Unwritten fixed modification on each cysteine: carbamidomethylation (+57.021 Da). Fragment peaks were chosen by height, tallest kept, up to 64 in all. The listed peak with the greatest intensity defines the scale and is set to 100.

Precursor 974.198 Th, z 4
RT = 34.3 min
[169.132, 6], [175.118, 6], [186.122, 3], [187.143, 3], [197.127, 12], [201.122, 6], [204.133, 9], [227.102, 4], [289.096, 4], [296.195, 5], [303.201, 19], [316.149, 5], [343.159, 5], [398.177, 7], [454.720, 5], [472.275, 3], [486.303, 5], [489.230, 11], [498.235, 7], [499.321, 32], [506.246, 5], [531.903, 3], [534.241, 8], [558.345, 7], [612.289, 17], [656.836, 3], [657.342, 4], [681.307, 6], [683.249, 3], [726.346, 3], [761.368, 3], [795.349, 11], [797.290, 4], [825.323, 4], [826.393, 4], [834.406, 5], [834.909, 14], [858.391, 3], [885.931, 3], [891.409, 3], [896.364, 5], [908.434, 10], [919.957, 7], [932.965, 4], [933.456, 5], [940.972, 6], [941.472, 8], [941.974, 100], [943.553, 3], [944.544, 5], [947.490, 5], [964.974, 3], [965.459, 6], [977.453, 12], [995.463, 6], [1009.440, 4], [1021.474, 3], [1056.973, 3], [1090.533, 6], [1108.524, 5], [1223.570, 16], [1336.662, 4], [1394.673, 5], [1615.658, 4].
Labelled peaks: y2-18 (186.122) | y2 (204.133) | int(CGA) (289.096) | int(VPV) (296.195) | y3 (303.201) | int(SID) (316.149) | int(DLN) (343.159) | b7^2+ (398.177) | b8^2+ (454.720) | b9-18^2+ (489.230) | b9^2+ (498.235) | y5 (499.321) | a5 (506.246) | b5 (534.241) | b11^2+ (612.289) | b6 (681.307) | b14^2+ (761.368) | b7 (795.349) | b8-17 (891.409) | b8 (908.434) | b9-18 (977.453) | b9 (995.463) | b10-18 (1090.533) | b11 (1223.570) | b12 (1336.662) | y13 (1394.673)
Sequence: TTGHHFNLSIDLNACTGCGACVIACHAENNVPVVGK 90%
Modified residues: only the fixed ones
Backbone bonds with an ion: 12 of 35
Protein match: 4Fe-4S ferredoxin, iron-sulfur binding domain protein (Fjoh_1635, A5FJF2)
Position in protein: 749-784
Neutral mass: 3892.763 Da
Stretches of unproven order: T1-H5, I10-D11, N13-A14, C15-I23, A24-V31, P32-V33, G35-K36

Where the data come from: Sample species: Flavobacterium johnsoniae UW101. Recorded for this sample: strain: UW101; material: soluble fraction; extract: SDS-PAGE gel bands, trypsin digest. The protein sample was treated with trypsin for digestion. Acquisition was done on Orbitrap Fusion Lumos.